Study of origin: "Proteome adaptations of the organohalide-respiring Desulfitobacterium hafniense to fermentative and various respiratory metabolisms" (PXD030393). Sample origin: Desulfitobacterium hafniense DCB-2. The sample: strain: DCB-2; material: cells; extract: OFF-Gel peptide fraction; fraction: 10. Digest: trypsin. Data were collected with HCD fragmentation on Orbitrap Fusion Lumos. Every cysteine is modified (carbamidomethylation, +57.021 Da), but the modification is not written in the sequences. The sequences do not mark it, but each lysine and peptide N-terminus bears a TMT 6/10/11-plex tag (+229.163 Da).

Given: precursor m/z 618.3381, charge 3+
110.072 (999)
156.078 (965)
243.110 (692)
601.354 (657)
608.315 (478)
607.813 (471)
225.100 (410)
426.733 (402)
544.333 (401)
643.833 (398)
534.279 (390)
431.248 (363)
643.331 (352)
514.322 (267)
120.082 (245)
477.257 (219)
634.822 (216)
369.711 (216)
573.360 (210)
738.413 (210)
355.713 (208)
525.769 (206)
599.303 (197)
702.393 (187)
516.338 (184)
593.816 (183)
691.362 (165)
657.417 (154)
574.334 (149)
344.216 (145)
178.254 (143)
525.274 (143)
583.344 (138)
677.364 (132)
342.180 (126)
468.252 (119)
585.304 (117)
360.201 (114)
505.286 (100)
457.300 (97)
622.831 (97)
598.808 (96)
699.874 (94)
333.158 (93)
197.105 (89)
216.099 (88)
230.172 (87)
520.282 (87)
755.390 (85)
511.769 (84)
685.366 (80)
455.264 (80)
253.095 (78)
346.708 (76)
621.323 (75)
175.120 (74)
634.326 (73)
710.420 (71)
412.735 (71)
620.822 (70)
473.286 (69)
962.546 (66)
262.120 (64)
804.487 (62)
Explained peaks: 110.072 imm. H, 156.078 y1, 243.110 y2, 601.354 b4, 608.315 b9^2+i, 607.813 b9^2, 225.100 y2-H2O, 426.733 b6^2, 643.833 b10^2+i, 534.279 b8^2, 643.331 b10^2, 514.322 b3, 120.082 imm. F, 477.257 b7^2, 634.822 b10-NH3^2, 369.711 b5^2, 573.360 a4, 738.413 b5, 525.769 b8-NH3^2, 599.303 b9-NH3^2, 691.362 b11-NH3^2, 344.216 b1, 525.274 b8-H2O^2, 583.344 b4-H2O, 342.180 y3, 468.252 b7-H2O^2, 457.300 b2, 598.808 b9-H2O^2, 699.874 b11^2, 333.158 internal NFA, 216.099 internal NT, 230.172 cleaved tag, 455.264 y4, 634.326 b10-H2O^2, 710.420 a5, 262.120 internal NF
Call: NLGSHNTNFALLVSH
Certainty: secure, 99%
Theoretical neutral mass: 1851.9794 Da | Mass error: +7.0 ppm | Share of listed intensity explained: 73% | Cleavages seen: 14 of 14 | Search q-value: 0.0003 | Organism: Desulfitobacterium hafniense | Neutral mass: 1851.992 Da | Order not shown by the fragments: none